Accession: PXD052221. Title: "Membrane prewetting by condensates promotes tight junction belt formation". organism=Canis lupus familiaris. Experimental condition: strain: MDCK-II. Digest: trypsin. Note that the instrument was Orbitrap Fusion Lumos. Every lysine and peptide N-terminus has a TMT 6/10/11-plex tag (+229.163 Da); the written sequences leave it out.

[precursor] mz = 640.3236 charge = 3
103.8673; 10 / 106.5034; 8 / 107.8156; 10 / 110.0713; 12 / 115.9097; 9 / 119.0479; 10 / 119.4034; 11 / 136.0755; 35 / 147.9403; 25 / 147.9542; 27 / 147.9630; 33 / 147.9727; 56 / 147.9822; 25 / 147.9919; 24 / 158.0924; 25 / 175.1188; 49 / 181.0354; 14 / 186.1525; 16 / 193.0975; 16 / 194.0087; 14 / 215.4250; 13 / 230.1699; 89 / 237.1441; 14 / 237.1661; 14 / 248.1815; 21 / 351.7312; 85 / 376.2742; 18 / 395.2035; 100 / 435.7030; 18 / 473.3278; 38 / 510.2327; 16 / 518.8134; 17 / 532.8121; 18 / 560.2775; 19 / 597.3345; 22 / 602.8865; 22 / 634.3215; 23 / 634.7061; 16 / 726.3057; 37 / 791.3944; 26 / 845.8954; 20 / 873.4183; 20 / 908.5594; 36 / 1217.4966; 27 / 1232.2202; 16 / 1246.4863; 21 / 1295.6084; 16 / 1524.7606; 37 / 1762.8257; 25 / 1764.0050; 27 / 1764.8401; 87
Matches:
  KDSFQESEDGYR (confidence 99%)
Modifications: only the fixed ones
Calculated mass: 1917.9474 Da
Mass error: +0.8 ppm
Explained intensity: 43%
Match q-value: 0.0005
Residues the ladder does not order: K1-D2, S3-Q5, S7-E8
Peak annotations: 136.08 -> imm(Y), 158.09 -> y1-NH3, 175.12 -> y1, 230.17 -> cleaved tag, 351.73 -> b2++, 395.20 -> y3, 510.23 -> y4, 532.81 -> b5++, 597.33 -> b6++, 634.32 -> precursor-H2O+++, 726.31 -> y6, 791.39 -> b10++, 1217.50 -> y10, 1524.76 -> b9